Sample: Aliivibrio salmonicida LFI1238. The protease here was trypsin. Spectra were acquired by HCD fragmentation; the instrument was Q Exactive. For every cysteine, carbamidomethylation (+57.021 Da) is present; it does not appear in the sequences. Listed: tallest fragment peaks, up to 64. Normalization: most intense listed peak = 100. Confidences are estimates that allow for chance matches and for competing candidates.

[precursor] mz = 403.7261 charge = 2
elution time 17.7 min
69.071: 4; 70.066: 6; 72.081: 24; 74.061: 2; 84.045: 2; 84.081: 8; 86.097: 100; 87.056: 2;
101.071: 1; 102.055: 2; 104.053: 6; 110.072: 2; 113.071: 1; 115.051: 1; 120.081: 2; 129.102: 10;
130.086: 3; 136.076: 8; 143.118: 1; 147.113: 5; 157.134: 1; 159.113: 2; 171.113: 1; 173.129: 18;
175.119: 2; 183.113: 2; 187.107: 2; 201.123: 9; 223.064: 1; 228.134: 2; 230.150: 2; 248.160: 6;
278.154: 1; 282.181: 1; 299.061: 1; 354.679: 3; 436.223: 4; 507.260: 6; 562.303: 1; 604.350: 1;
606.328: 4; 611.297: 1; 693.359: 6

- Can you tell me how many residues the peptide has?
  Number of residues: 8.

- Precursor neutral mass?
  805.438 Da, calculated as (m/z − 1.00728) × 2.

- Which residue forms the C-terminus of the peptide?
  Lysine (K)

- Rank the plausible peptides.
  ISVAGMTK
ID confidence: 99%
Could also be: none

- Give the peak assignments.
  y1 147.113; y2 248.160; y4 436.223; y5 507.260; y6 606.328; y7 693.359; b2 201.123; y1-H2O 129.102; y1-NH3 130.086; y2-H2O 230.150; b2-H2O 183.113; b3-H2O 282.181; a2 173.129; int(VA-CO) 143.118; int(SV-CO) 159.113; int(VA) 171.113; int(SV) 187.107; int(VAG) 228.134; imm(V) 72.081; imm(T) 74.061; imm(K-NH3) 84.081; imm(L/I) 86.097; imm(M) 104.053